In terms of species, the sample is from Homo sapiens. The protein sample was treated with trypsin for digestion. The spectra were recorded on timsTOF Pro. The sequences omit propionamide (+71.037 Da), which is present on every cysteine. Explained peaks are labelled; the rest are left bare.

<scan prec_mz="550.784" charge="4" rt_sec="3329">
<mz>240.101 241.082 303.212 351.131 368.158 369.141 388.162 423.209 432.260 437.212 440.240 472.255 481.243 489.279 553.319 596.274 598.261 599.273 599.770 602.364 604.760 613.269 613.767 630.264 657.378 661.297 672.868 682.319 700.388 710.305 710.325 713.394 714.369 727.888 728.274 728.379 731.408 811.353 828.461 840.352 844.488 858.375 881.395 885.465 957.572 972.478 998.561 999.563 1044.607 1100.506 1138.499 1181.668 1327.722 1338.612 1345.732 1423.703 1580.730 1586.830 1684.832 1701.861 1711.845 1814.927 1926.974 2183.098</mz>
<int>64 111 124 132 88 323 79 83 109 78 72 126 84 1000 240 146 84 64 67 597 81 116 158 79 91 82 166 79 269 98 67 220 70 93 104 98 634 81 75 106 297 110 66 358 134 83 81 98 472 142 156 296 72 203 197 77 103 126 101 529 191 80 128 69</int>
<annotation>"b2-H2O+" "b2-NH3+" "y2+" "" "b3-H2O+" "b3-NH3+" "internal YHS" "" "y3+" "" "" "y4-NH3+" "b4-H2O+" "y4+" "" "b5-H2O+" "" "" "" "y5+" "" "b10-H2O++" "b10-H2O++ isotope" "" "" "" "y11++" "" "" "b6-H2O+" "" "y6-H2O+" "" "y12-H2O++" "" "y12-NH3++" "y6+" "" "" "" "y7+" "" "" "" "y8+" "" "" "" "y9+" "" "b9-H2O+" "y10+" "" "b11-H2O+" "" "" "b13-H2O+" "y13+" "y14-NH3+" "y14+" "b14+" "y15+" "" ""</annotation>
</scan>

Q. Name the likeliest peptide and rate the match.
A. QEQIDNQYHSLLELGEKR (prob. 0.99)

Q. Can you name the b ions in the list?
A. b14.

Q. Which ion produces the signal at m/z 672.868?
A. At m/z 672.868 the ion is y11++, which denotes the last 11 residues (YHSLLELGEKR), charge 2+.